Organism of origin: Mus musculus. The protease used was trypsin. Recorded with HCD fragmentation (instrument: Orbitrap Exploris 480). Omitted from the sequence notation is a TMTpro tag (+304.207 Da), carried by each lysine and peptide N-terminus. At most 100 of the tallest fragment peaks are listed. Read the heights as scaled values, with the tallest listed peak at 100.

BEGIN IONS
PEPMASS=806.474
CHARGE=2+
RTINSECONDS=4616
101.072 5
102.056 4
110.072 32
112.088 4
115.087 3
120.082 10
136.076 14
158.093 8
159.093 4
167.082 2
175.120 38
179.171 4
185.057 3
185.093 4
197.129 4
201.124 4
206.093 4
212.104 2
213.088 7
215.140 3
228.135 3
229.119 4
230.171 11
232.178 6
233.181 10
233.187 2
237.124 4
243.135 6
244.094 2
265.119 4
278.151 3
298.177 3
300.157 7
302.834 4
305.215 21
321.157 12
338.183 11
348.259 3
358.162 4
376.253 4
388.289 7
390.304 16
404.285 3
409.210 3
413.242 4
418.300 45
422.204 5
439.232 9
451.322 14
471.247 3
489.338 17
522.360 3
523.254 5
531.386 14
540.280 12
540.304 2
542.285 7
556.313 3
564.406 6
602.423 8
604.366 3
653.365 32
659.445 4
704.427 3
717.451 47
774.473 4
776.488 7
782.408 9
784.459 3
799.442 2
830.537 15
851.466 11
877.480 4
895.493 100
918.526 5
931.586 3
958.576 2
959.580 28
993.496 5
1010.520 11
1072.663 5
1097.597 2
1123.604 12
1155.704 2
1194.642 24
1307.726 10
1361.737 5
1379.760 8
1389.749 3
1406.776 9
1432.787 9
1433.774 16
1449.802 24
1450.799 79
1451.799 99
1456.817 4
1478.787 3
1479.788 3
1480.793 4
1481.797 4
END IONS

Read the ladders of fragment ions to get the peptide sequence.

The precursor at m/z 806.474 with charge 2+ has a neutral mass of 1610.933 Da.

Take water plus a proton (19.018) as the start and read the y series from the C-terminus:
y1 175.120: +156.102 = R
y2 338.183: +163.063 = Y
y3 439.232: +101.049 = T
y4 540.280: +101.048 = T
y5 653.365: +113.085 = L/I
y6 782.408: +129.043 = E
y7 895.493: +113.085 = L/I
y8 1010.520: +115.027 = D
y9 1123.604: +113.084 = L/I
y10 1194.642: +71.038 = A
Gap between the last y ion and the whole peptide (MH+): 417.30 = L/I with the terminal +304.21

The b-ion series, read from the N-terminus, with a start of 1.007 (one proton):
b1 418.300: +417.293 = L/I with the terminal +304.21
b2 489.338: +71.038 = A
b3 602.423: +113.085 = L/I
b4 717.451: +115.028 = D
b5 830.537: +113.086 = L/I
b6 959.580: +129.043 = E
b7 1072.663: +113.083 = L/I

LALDIEITTYR, calculated mass 1610.920 Da, is the peptide that was matched. Note that the steps do not separate L from I.

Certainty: 0.99
Peak annotations: 102.056 E immonium, 112.088 R-NH3 immonium, 136.076 Y immonium, 158.093 y(1)-NH3, 175.120 y(1), 197.129 int IT-H2O, 201.124 int LD-CO, 215.140 int IT, 229.119 int LD, 237.124 int TY-CO, 243.135 int IE, 265.119 int TY, 300.157 int ALD, 305.215 intact tag, 321.157 y(2)-NH3, 338.183 y(2), 358.162 int DIE, 390.304 a(1), 413.242 int ALDI, 418.300 b(1), 422.204 y(3)-NH3, 439.232 y(3), 471.247 int LDIE, 489.338 b(2), 523.254 y(4)-NH3, 540.280 y(4), 602.423 b(3), 653.365 y(5), 717.451 b(4), 782.408 y(6), 830.537 b(5), 877.480 y(7)-H2O, 895.493 y(7), 931.586 a(6), 959.580 b(6), 993.496 y(8)-NH3, 1010.520 y(8), 1072.663 b(7), 1123.604 y(9), 1155.704 b(8)-H2O, 1194.642 y(10)